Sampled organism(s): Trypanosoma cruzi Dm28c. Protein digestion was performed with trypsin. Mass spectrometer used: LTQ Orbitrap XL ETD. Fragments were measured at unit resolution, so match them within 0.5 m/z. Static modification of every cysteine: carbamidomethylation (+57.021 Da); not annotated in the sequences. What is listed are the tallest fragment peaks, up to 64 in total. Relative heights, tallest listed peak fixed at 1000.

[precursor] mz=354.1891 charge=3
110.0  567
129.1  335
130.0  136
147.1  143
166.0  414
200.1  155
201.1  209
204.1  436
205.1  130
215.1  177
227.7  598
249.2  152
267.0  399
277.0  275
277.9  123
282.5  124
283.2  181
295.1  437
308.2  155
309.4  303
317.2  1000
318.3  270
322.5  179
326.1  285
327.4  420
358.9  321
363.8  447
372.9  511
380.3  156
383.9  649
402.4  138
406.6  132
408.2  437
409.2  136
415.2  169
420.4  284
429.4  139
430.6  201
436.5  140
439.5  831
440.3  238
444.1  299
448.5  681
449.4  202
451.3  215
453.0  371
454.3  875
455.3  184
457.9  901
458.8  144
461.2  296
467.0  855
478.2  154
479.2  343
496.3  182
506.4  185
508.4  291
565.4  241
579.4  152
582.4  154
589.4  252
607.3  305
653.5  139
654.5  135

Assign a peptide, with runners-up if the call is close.
(fo)-HEIAQHLGK
Certainty: 90%

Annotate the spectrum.
- 317.2: y3
- 457.9: b8++
- 454.3: y4
- 448.5: y8++
- 383.9: y7++
- 227.7: y4++
- 110.0: H immonium
- 372.9: b6++
- 295.1: b2
- 408.2: b3
- 204.1: y2
- 327.4: y6++
- 166.0: b1
- 479.2: b4
- 129.1: y1-H2O
- 607.3: b5
- 461.2: b4-H2O
- 455.3: y4 13C
- 582.4: y5
- 147.1: y1
- 429.4: b7++
- 409.2: b3 13C

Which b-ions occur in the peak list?
b1, b2, b3, b4, b5, b6, b7 and b8.

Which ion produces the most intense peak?
The ion observed at m/z 317.2 is y3. It represents the last 3 residues (LGK), charge 1+.

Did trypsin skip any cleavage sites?
Count: 0.

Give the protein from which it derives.
NTF2 domain-containing protein (C3747_271g40, A0A2V2VFX3), residues 58 to 66; the same sequence is also encoded elsewhere (other genes: 3).